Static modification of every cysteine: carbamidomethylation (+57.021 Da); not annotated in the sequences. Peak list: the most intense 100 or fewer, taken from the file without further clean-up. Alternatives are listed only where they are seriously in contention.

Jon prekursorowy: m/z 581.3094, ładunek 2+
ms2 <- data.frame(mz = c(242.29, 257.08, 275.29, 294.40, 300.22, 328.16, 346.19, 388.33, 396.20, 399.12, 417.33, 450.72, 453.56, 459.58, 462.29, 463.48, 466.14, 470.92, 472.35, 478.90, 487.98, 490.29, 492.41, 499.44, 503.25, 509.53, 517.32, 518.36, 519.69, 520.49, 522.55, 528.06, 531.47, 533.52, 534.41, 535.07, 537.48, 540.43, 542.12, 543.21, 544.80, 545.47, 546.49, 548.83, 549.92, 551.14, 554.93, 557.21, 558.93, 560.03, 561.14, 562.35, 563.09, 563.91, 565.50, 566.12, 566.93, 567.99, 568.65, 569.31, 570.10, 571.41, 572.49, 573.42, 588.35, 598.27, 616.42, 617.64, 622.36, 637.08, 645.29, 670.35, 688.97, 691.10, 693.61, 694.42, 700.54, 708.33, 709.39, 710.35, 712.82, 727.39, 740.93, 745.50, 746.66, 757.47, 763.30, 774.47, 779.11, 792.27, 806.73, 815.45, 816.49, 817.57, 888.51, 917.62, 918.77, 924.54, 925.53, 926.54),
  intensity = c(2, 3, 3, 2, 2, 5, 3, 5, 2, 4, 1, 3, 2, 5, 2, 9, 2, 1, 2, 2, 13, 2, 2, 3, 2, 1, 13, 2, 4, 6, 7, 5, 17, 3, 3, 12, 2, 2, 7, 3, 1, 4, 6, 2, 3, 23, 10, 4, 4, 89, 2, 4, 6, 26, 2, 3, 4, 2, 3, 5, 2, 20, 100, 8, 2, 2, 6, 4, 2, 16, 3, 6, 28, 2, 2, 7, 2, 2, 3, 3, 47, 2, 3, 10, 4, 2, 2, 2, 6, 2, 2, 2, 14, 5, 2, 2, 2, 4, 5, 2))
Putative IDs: not identified
Observed mass: 1160.604 Da

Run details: The sample comes from Mus musculus. The proteins were cleaved with trypsin. Instrument for these spectra: LTQ Orbitrap Elite. MS2 resolution: low (0.5 m/z tolerance).